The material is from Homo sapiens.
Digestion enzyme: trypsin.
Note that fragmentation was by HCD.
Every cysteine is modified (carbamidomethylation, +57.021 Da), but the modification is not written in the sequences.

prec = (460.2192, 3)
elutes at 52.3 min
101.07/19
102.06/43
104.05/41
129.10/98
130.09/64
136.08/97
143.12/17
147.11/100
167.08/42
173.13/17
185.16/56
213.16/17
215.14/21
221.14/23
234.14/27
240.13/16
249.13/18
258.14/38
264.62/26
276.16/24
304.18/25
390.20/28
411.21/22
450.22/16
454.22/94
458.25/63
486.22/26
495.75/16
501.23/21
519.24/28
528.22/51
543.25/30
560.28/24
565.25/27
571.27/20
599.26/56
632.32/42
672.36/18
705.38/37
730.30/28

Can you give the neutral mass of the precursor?
(m/z − 1.00728) × 3 = 1377.636 Da.

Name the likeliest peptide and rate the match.
QMERAMLENEK (confidence 99%)

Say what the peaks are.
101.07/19 a1
102.06/43 Imm-E
104.05/41 Imm-M
129.10/98 y1-18
130.09/64 y1-17
136.08/97 unassigned
143.12/17 unassigned
147.11/100 y1
167.08/42 unassigned
173.13/17 unassigned
185.16/56 unassigned
213.16/17 unassigned
215.14/21 unassigned
221.14/23 unassigned
234.14/27 unassigned
240.13/16 unassigned
249.13/18 unassigned
258.14/38 y2-18
264.62/26 b4-17^2+
276.16/24 y2
304.18/25 unassigned
390.20/28 y3
411.21/22 unassigned
450.22/16 unassigned
454.22/94 parent-18^3+
458.25/63 unassigned
486.22/26 b8-18^2+
495.75/16 y8^2+
501.23/21 y4-18
519.24/28 y4
528.22/51 b4-17
543.25/30 b9-18^2+
560.28/24 y9^2+
565.25/27 unassigned
571.27/20 unassigned
599.26/56 b5-17
632.32/42 y5
672.36/18 unassigned
705.38/37 unassigned
730.30/28 b6-17

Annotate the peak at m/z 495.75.
The peak at m/z 495.75 comes from y8^2+, that is, the last 8 residues (RAMLENEK), charge 2+.

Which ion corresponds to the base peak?
The peak at m/z 147.11 belongs to y1, i.e. the last residue (K), charge 1+.